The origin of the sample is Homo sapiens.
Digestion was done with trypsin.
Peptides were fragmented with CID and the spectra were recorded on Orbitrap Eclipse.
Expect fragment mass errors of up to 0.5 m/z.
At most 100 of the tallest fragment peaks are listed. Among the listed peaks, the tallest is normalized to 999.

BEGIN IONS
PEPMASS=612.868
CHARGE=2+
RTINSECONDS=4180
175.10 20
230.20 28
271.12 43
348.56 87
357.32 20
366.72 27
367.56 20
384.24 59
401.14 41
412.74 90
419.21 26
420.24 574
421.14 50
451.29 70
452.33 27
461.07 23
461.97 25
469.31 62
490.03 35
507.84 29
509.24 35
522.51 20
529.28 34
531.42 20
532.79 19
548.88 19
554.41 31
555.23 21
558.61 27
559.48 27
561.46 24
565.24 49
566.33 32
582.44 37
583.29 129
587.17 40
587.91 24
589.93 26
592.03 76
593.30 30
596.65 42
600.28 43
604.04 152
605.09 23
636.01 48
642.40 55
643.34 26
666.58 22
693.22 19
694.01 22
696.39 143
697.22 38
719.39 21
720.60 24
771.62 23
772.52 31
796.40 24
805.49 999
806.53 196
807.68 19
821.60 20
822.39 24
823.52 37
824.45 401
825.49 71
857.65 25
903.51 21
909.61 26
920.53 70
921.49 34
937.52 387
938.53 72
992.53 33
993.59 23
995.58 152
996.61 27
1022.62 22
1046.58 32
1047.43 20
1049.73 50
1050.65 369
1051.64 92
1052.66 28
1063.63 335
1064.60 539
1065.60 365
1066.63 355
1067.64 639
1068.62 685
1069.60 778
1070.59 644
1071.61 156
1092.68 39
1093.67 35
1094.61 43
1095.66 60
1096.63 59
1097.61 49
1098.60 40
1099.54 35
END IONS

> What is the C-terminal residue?
R, that is, arginine.

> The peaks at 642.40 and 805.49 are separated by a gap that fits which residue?
For a gap of 163.09, the match is tyrosine (Y), with residue mass 163.06.

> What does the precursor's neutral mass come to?
Using (m/z − 1.00728) × 2, the mass is 1223.721 Da.

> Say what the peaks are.
175.10 (y1), 529.28 (y4), 642.40 (y5), 805.49 (y6), 420.24 (b1), 583.29 (b2), 696.39 (b3), 824.45 (b4), 937.52 (b5), 1050.65 (b6), 384.24 (y3-NH3), 565.24 (b2-H2O), 920.53 (b5-NH3), 1022.62 (a6), 604.04 (prec-H2O 2+), 421.14 (b1 iso1), 643.34 (y5 iso1), 697.22 (b3 iso1), 806.53 (y6 iso1), 825.49 (b4 iso1), 921.49 (b5-NH3 iso1), 938.53 (b5 iso1), 1051.64 (b6 iso1)

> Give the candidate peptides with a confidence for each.
(+304.21)-DYLQLLR (confidence 0.99)